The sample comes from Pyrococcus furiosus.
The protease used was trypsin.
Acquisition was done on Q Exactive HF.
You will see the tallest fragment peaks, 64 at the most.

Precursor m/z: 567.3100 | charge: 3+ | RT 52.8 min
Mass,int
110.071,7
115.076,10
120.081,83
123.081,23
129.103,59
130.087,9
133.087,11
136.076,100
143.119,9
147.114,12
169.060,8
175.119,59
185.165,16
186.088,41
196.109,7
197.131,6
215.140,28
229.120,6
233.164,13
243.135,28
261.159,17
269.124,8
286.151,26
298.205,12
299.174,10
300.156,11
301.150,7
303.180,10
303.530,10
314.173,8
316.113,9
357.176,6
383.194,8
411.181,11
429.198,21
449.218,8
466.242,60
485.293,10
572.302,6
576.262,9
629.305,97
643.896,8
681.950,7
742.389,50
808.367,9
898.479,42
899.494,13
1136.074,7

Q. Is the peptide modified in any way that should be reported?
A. No modification to report.

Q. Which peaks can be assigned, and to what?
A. y1+ +R at 175.12 | y2+ +Q at 303.18 | y3+ +Y at 466.24 | y4+ +Y at 629.31 | y5+ +I at 742.39 | y7+ +GV at 898.48 | b2+ +LE at 243.14 | b3+ +A at 314.17 | b4+ +D at 429.20 | y2-NH3+ at 286.15 | y3-NH3+ at 449.22 | a2+ at 215.14 | internal DI at 229.12 | internal IF-CO at 233.16 | internal IF at 261.16 | internal ADI at 300.16 | internal EAD at 316.11 | imm(F) at 120.08 | imm(Y) at 136.08

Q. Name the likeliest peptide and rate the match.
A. LEADIFIGVIYYQR
Confidence in the match: 0.99
Other candidates: -

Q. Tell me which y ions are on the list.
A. y1, y2, y3, y4, y5 and y7.